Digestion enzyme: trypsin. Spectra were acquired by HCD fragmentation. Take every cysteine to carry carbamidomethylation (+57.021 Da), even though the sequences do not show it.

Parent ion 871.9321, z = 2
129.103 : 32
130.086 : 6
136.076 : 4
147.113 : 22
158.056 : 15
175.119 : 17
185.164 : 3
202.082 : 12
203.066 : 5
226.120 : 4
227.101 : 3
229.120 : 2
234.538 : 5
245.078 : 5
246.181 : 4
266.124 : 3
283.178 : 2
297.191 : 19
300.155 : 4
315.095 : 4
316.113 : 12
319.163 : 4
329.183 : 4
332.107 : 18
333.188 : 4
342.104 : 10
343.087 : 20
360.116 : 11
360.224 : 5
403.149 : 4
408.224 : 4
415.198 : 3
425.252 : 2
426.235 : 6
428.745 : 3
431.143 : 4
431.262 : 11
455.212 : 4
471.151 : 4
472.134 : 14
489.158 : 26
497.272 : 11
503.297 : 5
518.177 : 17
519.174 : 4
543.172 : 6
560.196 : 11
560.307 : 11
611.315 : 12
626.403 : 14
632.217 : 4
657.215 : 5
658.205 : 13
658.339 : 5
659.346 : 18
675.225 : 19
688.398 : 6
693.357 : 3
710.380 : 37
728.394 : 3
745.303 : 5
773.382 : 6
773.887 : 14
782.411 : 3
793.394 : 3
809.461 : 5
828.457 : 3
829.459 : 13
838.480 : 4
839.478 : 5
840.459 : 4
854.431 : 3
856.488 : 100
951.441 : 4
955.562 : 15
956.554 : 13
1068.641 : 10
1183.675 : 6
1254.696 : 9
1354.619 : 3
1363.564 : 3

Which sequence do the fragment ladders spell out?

Taking the precursor at m/z 871.9321 with its charge of 2+, we get a neutral mass of 1741.850 Da.

y series, read from the C-terminus, beginning at water plus a proton (19.018):
y1 147.113: +128.095 = K
y2 246.181: +99.068 = V
y3 360.224: +114.043 = N
y4 431.262: +71.038 = A
y5 560.307: +129.045 = E
y6 688.398: +128.091 = K
y8 856.488: +168.090 = a gap consistent with A + P
y9 955.562: +99.074 = V
y10 1068.641: +113.079 = L/I
y11 1183.675: +115.034 = D
y12 1254.696: +71.021 = A
Taking the last y ion from MH+ leaves 488.16 = an unresolved gap

b ions, from the N-terminus, starting at a proton (1.007):
b1 158.056: +157.049 = N with the terminal +43.01
b3 360.116: +202.060 = a gap consistent with A + M, or D + S
b4 489.158: +129.042 = E
b5 560.196: +71.038 = A
b6 675.225: +115.029 = D

Sequence with mass gaps: [Carbamyl]-N[gap 202.060]EADLV[gap 168.090]KEANVK. L is written for L/I.

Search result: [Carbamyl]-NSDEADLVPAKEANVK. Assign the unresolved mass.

Gap 202.060 -> SD (202.059)
Gap 168.090 -> PA (168.090)
Total: 1741.848 Da calculated, 1741.850 Da from the precursor.

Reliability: 0.99
Assignments: y1 147.11; y2 246.18; y3 360.22; y4 431.26; y5 560.31; y6 688.40; y8 856.49; y8^2 428.75; y9 955.56; y10 1068.64; y11 1183.68; y12 1254.70; y15^2 793.39; b1 158.06; b3 360.12; b4 489.16; b5 560.20; b6 675.23; y1-18 129.10; y1-17 130.09; y8-18 838.48; b3-18 342.10; b3-17 343.09; b4-18 471.15; b4-17 472.13; b5-17 543.17; b6-18 657.22; b6-17 658.21; int SD 203.07; int DL 229.12; int DE 245.08; int PAK 297.19; int ADL 300.16; int DEA 316.11; int AKE 329.18; int SDE 332.11; int SDEA 403.15; int PAKE 426.24; int DEAD 431.14; int PAKEA 497.27; int PAKEAN 611.32